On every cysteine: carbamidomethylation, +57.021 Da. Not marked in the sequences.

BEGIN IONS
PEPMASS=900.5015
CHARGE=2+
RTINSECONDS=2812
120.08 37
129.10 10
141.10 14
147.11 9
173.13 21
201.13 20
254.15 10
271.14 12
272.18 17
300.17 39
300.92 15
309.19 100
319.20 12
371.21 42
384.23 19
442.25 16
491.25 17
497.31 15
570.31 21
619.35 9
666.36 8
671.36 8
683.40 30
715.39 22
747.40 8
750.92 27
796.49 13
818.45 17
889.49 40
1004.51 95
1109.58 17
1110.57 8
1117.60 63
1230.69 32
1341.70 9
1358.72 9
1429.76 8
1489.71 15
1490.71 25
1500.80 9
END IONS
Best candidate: LWAAQLIN(+0.98)AAQKGDTAK
Chance of being right: 0.99
Elemental formula: C80H130N22O25
Monoisotopic mass: 1798.9577 Da
Precursor error: +17.0 ppm
Explained intensity: 66%
Bond coverage: 13 of 16
Peak identities: 129.10: y1-18, 147.11: y1, 201.13: y2-17, 271.14: internal AAQ, 272.18: a2, 300.17: b2, 319.20: y3, 371.21: b3, 384.23: internal AAQL, 442.25: b4, 491.25: y5, 570.31: b5, 619.35: y6, 666.36: b6-17, 671.36: y13-17^2, 683.40: b6, 715.39: y14^2, 747.40: y7, 750.92: y15^2, 796.49: b7, 818.45: y8, 889.49: y9, 1004.51: y10, 1117.60: y11, 1230.69: y12

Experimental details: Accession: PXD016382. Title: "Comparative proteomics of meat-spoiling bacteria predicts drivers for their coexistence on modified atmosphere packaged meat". Experimental condition: material: bacterial cells; medium: meat simulation medium; time: exponential growth phase. Cleaved with trypsin. Fragmentation was carried out by HCD, with Q Exactive HF-X as the instrument.